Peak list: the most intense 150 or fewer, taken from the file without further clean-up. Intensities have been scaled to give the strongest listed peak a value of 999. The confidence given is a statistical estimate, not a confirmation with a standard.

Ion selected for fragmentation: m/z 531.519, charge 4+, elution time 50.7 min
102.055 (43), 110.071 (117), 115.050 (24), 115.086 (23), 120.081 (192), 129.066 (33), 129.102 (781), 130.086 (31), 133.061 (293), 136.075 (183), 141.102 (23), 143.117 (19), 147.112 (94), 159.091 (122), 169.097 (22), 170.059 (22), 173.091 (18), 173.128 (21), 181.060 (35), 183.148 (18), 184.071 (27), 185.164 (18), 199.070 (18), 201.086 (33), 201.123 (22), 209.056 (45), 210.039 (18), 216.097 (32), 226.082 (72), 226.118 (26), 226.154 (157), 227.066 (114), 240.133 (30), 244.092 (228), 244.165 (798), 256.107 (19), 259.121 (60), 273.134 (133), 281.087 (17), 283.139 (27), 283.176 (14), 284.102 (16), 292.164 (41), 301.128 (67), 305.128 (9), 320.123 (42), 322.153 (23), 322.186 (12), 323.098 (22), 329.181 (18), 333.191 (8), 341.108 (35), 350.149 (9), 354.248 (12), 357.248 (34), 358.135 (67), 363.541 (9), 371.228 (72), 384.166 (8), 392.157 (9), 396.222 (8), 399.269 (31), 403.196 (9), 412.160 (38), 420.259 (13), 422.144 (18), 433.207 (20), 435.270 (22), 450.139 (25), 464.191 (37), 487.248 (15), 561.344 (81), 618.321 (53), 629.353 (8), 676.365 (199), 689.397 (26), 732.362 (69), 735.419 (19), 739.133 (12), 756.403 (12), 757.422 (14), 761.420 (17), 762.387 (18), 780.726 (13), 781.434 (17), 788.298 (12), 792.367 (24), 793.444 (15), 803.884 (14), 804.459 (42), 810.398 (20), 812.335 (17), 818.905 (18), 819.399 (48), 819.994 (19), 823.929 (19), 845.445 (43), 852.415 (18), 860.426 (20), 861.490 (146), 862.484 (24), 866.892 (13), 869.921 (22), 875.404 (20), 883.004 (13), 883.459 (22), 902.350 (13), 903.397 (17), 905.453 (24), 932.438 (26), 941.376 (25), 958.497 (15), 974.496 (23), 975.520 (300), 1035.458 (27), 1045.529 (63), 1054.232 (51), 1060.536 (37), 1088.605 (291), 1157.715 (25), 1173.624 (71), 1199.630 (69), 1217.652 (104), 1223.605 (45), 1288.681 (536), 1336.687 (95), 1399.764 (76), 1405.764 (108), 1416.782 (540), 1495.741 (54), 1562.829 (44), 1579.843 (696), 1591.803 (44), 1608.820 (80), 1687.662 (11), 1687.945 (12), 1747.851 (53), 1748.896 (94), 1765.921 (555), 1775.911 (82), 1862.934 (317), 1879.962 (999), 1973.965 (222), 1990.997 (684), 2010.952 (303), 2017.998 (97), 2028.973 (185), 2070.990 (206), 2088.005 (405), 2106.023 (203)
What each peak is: immonium E = 102.06; immonium F = 120.08; y1-H2O = 129.10; y1-NH3 = 130.09; immonium Y = 136.08; y1 = 147.11; immonium W = 159.09; internal-AE-CO = 173.09; internal-AE = 201.09; a2 = 216.10; b2-H2O = 226.08; y2-H2O = 226.15; b2-NH3 = 227.07; b2 = 244.09; y2 = 244.17; internal-NW-CO = 273.13; internal-YK = 292.16; internal-NW = 301.13; internal-DGF = 320.12; internal-WY-CO = 322.15; internal-KAE = 329.18; b3-NH3 = 341.11; internal-WY = 350.15; y3 = 357.25; b3 = 358.14; y10+++ = 363.54; internal-DGFI = 433.21; internal-NWY = 464.19; y6 = 676.37; y7 = 804.46; y15++ = 883.46; y9-NH3 = 958.50; y9 = 975.52; b8 = 1035.46; y10 = 1088.61; y11-H2O = 1199.63; y11 = 1217.65; y12 = 1288.68; y13-NH3 = 1399.76; y13 = 1416.78; y14-NH3 = 1562.83; y14 = 1579.84; y15-NH3 = 1748.90; y15 = 1765.92; y16-NH3 = 1862.93; y16 = 1879.96; y17-NH3 = 1991.00
Interpretation: DQNWYKAELNGKDGFIPK
Estimated confidence: 0.99
Modified residues: none | Bonds covered: 13 of 17 | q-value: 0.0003 | From protein: Growth factor receptor-bound protein 2 (GRB2, Q3T0F9) | Species: Bos taurus | Neutral mass: 2122.047 Da

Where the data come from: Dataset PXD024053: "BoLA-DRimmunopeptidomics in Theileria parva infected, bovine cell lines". Sample organism: Bos taurus. Digestion: none; peptides measured without protease treatment.